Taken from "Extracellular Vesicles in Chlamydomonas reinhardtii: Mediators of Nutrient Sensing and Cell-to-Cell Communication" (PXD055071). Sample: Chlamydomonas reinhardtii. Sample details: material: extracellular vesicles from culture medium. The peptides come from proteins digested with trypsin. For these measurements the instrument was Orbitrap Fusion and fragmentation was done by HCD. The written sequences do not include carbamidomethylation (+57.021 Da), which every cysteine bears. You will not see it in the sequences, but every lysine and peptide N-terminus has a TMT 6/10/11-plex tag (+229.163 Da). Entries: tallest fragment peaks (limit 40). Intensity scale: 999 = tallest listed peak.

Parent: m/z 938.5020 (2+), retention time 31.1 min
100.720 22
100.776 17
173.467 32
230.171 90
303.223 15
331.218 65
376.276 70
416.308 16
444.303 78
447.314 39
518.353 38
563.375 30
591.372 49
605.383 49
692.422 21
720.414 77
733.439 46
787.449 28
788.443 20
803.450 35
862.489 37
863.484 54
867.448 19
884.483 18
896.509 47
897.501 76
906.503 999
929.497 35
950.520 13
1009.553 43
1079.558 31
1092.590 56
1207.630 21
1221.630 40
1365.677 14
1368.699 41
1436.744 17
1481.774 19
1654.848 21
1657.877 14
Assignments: y1 +K = 376.276 | y2 +A = 447.314 | y3 +A = 518.353 | y4 +S = 605.383 | y5 +Q = 733.439 | y6 +E = 862.489 | y7 +F = 1009.553 | b1 +T = 331.218 | b2 +L = 444.303 | b3 +F = 591.372 | b4 +E = 720.414 | b5 +M[Oxidation] = 867.448 | y8-64 = 1092.590 | y9-64 = 1221.630 | y10-64 = 1368.699 | b5-64 = 803.450 | b6-64 = 950.520 | b7-64 = 1079.558 | b8-64 = 1207.630 | a1 = 303.223 | a2 = 416.308 | a3 = 563.375 | a4 = 692.422 | p-64^2+ = 906.503 | p-18^2+ = 929.497 | cleaved tag = 230.171
Potential peptides:
1) TLFEM[Oxidation]FEQSAAK, probability 0.99
Monoisotopic mass: 1874.9854 Da; Precursor mass error: +2.2 ppm; Share of listed intensity explained: 84%; Neutral mass: 1874.989 Da; Order not fixed by the main ion series: none